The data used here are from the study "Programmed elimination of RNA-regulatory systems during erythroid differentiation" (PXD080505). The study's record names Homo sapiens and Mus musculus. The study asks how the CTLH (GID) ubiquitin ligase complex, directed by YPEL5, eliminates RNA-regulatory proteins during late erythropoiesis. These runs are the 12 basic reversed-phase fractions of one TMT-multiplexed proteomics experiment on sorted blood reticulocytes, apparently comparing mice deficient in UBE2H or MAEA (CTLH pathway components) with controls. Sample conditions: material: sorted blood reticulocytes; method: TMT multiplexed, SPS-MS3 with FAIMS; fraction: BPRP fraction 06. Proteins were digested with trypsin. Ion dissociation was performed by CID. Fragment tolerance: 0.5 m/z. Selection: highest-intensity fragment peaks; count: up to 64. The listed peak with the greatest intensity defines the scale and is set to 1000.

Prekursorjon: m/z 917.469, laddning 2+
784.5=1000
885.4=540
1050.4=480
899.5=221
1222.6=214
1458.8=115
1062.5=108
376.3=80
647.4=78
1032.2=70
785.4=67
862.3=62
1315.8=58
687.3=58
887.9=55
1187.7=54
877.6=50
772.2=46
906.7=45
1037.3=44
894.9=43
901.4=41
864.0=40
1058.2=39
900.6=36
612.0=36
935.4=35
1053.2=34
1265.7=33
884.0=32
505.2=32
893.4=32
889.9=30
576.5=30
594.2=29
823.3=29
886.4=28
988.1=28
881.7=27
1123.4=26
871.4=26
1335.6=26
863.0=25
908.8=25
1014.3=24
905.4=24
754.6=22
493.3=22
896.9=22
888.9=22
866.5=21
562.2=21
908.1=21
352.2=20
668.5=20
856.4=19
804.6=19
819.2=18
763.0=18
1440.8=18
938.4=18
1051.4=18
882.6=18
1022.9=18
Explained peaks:
376.3 → y1
687.3 → y4
784.5 → y5
899.5 → y6
1062.5 → y7
1222.6 → y8
1335.6 → y9
352.2 → b3
772.2 → b6
935.4 → b7
1050.4 → b8
1458.8 → b12
594.2 → b5-H2O
785.4 → y5 M+1
900.6 → y6 M+1
1051.4 → b8 M+1
Match: TSYFLC(cam)YDPPTIK(tmt)
How sure: 99%
Modified residues: carbamidomethylation on C6 and a TMT 6/10/11-plex tag on K13; Calculated monoisotopic mass: 1832.9222 Da; Explained intensity: 55%; Bond coverage: 8 of 12; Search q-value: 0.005; Species: Mus musculus; Neutral mass: 1832.923 Da